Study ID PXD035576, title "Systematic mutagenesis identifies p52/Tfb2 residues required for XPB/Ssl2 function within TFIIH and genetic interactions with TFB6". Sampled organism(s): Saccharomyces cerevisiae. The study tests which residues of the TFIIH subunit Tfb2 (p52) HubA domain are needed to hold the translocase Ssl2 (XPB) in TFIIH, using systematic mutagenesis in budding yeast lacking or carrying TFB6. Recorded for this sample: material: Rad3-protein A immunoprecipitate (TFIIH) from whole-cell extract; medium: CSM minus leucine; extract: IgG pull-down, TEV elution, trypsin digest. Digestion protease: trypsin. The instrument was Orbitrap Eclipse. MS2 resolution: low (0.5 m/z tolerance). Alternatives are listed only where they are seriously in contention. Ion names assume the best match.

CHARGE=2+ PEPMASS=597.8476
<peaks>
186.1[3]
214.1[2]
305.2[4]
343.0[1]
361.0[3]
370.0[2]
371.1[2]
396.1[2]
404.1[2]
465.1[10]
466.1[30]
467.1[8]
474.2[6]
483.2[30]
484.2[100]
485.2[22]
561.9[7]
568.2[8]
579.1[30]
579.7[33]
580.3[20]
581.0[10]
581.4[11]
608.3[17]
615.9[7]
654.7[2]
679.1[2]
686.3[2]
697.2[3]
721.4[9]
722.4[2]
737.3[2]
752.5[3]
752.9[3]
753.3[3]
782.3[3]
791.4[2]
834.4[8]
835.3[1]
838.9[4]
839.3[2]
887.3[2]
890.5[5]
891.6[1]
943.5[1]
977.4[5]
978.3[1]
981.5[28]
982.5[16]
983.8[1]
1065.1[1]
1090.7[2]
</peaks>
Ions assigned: 305.2 y3 +SAK; 404.1 y4 +V; 608.3 y6 +GF; 721.4 y7 +L; 834.4 y8 +L; 981.5 y9 +F; 214.1 b2 +NV; 474.2 b4 +FL; 791.4 b7 +LGF; 890.5 b8 +V; 977.4 b9 +S; 186.1 a2; 722.4 y7 isotope; 835.3 y8 isotope; 891.6 b8 isotope; 978.3 b9 isotope; 982.5 y9 isotope
Putative peptide: NVFLLGFVSAK (0.99)
Modifications: none
Elemental formula: C58H91N13O14
Precursor error: -0.2 ppm
Share of listed intensity explained: 23%
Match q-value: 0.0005
Source protein: ATP-dependent helicase NAM7 (NAM7, P30771)
Residues: 129-139
Observed mass: 1193.681 Da
Order not fixed by the main ion series: N1-V2, G6-F7, A10-K11